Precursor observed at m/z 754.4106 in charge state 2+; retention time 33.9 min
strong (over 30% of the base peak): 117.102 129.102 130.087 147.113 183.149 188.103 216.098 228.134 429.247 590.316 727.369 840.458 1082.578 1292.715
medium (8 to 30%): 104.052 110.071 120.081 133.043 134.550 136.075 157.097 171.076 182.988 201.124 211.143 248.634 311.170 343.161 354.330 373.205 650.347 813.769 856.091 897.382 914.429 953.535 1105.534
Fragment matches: {"147.113": "y1 +K", "590.316": "y5", "727.369": "y6 +H", "840.458": "y7 +L", "953.535": "y8 +I", "1082.578": "y9 +E", "1292.715": "y11 +PI", "216.098": "b2 +NT", "129.102": "y1-18", "130.087": "y1-17", "650.347": "b6-18", "188.103": "a2", "183.149": "internal-PI-28", "211.143": "internal-PI", "228.134": "internal-QV", "110.071": "imm H"}
Match: NTPIEILHSQVEK, firm
Elemental formula: C66H110N18O22
Error: +1.6 ppm
Intensity explained: 61%
Neutral mass: 1506.807 Da
Order not shown by the fragments: N1-T2, P3-I4, S9-E12

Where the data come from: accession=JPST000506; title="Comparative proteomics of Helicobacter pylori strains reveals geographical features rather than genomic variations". Sample conditions: organism: Helicobacter pylori. The digesting enzyme was trypsin.